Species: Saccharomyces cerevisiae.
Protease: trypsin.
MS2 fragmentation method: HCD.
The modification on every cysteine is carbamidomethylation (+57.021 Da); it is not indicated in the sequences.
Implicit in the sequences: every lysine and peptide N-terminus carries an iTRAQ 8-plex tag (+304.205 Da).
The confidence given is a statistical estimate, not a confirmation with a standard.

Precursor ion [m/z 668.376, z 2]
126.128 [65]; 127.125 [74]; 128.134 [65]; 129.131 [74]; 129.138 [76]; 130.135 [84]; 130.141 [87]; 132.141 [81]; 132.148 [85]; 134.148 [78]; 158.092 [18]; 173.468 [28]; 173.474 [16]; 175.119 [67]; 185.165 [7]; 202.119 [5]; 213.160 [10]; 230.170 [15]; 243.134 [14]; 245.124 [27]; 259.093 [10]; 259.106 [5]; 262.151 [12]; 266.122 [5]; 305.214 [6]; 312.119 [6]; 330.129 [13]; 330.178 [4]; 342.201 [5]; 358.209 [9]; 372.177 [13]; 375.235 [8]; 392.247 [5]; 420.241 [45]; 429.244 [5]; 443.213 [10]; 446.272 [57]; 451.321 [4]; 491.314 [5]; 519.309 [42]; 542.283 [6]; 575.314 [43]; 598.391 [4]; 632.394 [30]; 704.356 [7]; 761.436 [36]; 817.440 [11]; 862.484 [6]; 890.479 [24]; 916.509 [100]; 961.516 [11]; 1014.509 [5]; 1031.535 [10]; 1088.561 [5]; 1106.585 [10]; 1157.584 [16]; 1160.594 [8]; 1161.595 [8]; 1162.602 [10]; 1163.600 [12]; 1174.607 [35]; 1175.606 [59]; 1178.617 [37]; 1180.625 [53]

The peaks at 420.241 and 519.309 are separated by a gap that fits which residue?
The gap equals 99.068 and corresponds to valine (V), which has a residue mass of 99.068.

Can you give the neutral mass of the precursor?
1334.737 Da, where the mass equals 2 times (m/z − 1.00728).

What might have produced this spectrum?
DVIEEALSR
P(correct): 99%

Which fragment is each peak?
175.119: y_1
262.151: y_2
375.235: y_3
446.272: y_4
575.314: y_5
704.356: y_6
817.440: y_7
916.509: y_8
420.241: b_1
519.309: b_2
632.394: b_3
761.436: b_4
890.479: b_5
961.516: b_6
158.092: y_1-17
245.124: y_2-17
358.209: y_3-17
429.244: y_4-17
392.247: a_1
491.314: a_2
862.484: a_5
312.119: internal EEA-18
330.129: internal EEA
342.201: internal VIE
372.177: internal IEE
443.213: internal IEEA
305.214: whole tag

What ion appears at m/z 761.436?
Ion b_4 is the peak at m/z 761.436: the first 4 residues (DVIE), charge 1+.